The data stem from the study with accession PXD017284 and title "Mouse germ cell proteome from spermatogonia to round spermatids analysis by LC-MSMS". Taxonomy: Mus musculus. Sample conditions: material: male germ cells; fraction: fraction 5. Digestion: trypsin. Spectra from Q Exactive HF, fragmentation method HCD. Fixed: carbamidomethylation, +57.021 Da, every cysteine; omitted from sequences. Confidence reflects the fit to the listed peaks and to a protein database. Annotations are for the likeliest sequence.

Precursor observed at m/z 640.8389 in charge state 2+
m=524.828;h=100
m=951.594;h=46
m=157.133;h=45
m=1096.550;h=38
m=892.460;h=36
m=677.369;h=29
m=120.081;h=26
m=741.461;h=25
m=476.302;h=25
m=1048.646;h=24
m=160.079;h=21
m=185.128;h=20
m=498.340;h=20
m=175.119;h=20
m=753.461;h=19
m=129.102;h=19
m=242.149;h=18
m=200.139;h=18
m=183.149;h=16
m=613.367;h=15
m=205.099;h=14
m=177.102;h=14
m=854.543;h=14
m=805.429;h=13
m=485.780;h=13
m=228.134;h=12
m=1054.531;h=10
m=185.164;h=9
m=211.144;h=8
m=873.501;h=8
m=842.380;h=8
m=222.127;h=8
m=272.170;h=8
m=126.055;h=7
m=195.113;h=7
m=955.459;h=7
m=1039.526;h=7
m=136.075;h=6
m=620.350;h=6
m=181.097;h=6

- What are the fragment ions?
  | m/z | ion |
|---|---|
| 175.119 | y1 |
| 620.350 | y5 |
| 677.369 | y6 |
| 805.429 | y7 |
| 892.460 | y8 |
| 1039.526 | y9 |
| 1096.550 | y10 |
| 185.128 | b2 |
| 242.149 | b3 |
| 157.133 | a2 |
| 120.081 | immonium F |

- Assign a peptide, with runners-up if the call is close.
  AIGFSQGGQFLR
Estimated probability: 99%
Also possible: -

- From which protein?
  Palmitoyl-protein thioesterase 1 (Ppt1, O88531), residues 111 to 122.

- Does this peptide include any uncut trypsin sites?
  Missed cleavages: none.

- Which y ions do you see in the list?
  y1, y5, y6, y7, y8, y9 and y10.